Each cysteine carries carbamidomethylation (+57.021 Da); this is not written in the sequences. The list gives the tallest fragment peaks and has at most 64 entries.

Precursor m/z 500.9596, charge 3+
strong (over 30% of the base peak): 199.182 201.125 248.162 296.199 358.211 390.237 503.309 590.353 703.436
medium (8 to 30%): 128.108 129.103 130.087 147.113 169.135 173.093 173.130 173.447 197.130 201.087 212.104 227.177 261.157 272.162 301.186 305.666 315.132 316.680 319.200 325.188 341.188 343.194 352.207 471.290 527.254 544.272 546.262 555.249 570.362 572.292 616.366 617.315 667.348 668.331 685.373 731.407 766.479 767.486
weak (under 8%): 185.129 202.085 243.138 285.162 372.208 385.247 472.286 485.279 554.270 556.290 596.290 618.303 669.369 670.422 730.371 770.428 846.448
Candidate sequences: {"IIAENSGILSIAATK": 0.99}
Modifications: none; Elemental formula: C66H117N17O22; Precursor error: +0.7 ppm; Protein's organism: Fusobacterium nucleatum; Neutral mass: 1499.857 Da
Peak assignments: 590.353 -> y6, 703.436 -> y7, 390.237 -> y4, 199.182 -> a2, 248.162 -> y2, 319.200 -> y3, 129.103 -> y1-18, 147.113 -> y1, 668.331 -> b7-17, 227.177 -> b2, 272.162 -> int(SIA), 301.186 -> y3-18, 315.132 -> int(AEN), 130.087 -> y1-17, 667.348 -> b7-18, 472.286 -> y10-17^2+, 385.247 -> int(LSIA)

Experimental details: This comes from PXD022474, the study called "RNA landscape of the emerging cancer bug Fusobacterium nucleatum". Source organism: Fusobacterium nucleatum subsp. nucleatum ATCC 23726. Sample conditions: strain: ATCC 23726. Proteins were proteolysed with trypsin. Fragmentation by HCD; spectra measured on Orbitrap Fusion.